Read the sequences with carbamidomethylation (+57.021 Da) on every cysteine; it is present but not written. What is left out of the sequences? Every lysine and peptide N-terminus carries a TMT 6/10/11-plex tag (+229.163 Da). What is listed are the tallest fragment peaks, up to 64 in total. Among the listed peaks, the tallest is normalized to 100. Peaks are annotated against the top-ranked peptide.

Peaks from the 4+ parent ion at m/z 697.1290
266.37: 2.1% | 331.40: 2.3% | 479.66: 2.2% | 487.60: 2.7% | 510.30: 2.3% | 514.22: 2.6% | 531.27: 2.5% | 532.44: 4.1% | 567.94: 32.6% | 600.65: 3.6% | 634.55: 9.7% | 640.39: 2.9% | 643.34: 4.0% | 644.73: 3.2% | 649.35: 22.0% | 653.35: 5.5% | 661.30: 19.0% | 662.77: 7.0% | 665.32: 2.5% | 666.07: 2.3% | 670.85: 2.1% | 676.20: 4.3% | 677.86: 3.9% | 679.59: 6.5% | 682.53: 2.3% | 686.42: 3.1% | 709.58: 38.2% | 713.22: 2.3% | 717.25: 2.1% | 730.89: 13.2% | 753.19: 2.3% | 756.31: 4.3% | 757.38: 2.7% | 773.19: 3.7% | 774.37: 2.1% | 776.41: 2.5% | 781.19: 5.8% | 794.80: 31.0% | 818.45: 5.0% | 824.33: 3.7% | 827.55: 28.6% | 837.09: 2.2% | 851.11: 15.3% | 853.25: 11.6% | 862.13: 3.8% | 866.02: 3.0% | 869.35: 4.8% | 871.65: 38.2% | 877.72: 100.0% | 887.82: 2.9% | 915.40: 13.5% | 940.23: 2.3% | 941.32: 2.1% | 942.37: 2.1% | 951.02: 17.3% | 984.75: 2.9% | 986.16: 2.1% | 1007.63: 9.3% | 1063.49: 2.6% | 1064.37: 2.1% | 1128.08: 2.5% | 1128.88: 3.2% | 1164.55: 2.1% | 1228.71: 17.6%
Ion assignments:
- 531.27: y4
- 661.30: b4
- 794.80: b9++
- 851.11: b10++ +L
- 915.40: b11++ +Q
- 1128.08: b15++
- 514.22: y4-NH3
Plausible peptides:
- SQTDKDYYQLQAILEAERR - 0.99
Mods: only the fixed ones | Chemical formula: C116[13C]8H199N31[15N]2O39 | Calculated monoisotopic mass: 2784.4812 Da | Precursor mass error: +2.0 ppm | Share of listed intensity explained: 15% | Backbone bonds with an ion: 5 of 18 | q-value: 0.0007 | Source protein: Rho-associated protein kinase 1 (ROCK1, Q13464) | Organism: Homo sapiens | Precursor neutral mass: 2784.487 Da | Residues whose order the peaks leave open: S1-D4, K5-Q9, A12-E15, A16-R19

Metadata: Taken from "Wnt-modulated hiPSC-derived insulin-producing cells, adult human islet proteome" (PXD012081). Sample: Homo sapiens. Sample details: run type: fraction series; material: hiPSC-derived pancreatic endocrine cells and adult pancreatic islets (mixed in TMT pool); extract: basic pH reversed-phase peptide fraction. The protein sample was treated with trypsin for digestion. MS2 spectra: CID, acquired on Orbitrap Fusion. The fragment scans are low resolution (about ±0.5 m/z).